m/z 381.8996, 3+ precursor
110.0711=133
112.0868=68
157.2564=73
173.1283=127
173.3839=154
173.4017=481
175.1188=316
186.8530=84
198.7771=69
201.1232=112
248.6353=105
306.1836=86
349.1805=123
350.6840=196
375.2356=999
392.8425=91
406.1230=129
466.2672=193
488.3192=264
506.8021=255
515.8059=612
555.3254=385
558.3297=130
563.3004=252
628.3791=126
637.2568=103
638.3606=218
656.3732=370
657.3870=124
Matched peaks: 175.12 is y1 +R; 375.24 is y3 +SL; 488.32 is y4 +L; 466.27 is y8++; 515.81 is y9++ +V; 555.33 is b5; 656.37 is b6 +T; 506.80 is y9-H2O++; 638.36 is b6-H2O; 628.38 is a6; 173.13 is int LS-CO; 201.12 is int LS; 112.09 is immonium R-NH3
Top hit: LVRGETLSLR [almost certain]
Modified residues: none; Molecular formula: C49H90N16O15; Theoretical neutral mass: 1142.6772 Da; Error: -0.2 ppm; Share of listed intensity explained: 63%; Bonds covered: 6 of 9; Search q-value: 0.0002; Source protein: Oligopeptide transport system permease protein OppC (oppC2, A0A0D8FYW6); Protein's organism: Ferrimicrobium acidiphilum; Observed mass: 1142.677 Da; Stretches of unproven order: R3-E5, S8-L9

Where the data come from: The sample comes from Ferrimicrobium acidiphilum DSM 19497. Experimental condition: run type: fraction series; strain: DSM 19497; material: cells; fraction: basic reverse phase fraction 10. Cleaved with trypsin. Instrument = Orbitrap Fusion; fragmentation = HCD.